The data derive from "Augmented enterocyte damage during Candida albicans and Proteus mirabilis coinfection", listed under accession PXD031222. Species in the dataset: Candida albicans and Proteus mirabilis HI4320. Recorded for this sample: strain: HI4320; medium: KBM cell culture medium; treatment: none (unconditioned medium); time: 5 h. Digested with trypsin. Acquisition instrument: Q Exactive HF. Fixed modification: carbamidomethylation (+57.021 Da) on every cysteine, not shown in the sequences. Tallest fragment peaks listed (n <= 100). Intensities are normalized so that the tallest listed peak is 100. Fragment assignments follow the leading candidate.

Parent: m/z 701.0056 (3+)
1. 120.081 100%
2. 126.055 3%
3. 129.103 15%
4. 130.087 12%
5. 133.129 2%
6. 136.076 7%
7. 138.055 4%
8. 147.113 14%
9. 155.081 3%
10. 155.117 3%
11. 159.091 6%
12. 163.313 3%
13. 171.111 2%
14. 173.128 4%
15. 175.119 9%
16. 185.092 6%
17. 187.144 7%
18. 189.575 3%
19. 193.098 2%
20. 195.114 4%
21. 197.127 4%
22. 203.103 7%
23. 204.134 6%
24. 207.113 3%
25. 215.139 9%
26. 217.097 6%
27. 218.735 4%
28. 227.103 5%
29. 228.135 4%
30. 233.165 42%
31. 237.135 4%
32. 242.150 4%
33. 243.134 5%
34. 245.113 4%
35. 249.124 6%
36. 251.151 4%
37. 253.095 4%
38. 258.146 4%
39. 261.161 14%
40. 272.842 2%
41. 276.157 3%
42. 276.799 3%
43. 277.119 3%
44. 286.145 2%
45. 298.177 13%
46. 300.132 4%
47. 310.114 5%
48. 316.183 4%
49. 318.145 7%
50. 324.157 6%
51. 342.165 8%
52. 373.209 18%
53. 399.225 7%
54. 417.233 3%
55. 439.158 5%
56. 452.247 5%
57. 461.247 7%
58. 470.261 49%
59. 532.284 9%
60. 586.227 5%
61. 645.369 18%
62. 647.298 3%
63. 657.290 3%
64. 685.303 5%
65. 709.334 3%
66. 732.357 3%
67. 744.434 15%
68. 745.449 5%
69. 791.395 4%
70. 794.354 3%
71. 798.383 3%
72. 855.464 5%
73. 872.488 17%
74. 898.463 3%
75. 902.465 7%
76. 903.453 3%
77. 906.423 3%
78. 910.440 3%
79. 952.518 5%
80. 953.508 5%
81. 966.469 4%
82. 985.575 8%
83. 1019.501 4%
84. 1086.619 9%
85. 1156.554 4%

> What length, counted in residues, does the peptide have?
The peptide has 18 residues.

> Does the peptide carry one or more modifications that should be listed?
Negative.

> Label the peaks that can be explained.
147.113: y1, 276.157: y2, 373.209: y3, 470.261: y4, 791.395: y7, 906.423: y8, 1019.501: y9, 1156.554: y10, 261.161: b2, 129.103: y1-H2O, 130.087: y1-NH3, 258.146: y2-H2O, 452.247: y4-H2O, 233.165: a2, 195.114: internal PP, 227.103: internal PE, 237.135: internal VH, 249.124: internal FE-CO, 251.151: internal HI, 253.095: internal HD, 277.119: internal FE, 310.114: internal GHD, 324.157: internal PPE, 439.158: internal EGHD, 120.081: F immonium, 136.076: Y immonium

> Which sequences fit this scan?
FLFEGHDVHIDGYTPPEK - 0.99

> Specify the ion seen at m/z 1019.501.
For m/z 1019.501, the assignment is y9: the last 9 residues (IDGYTPPEK), charge 1+.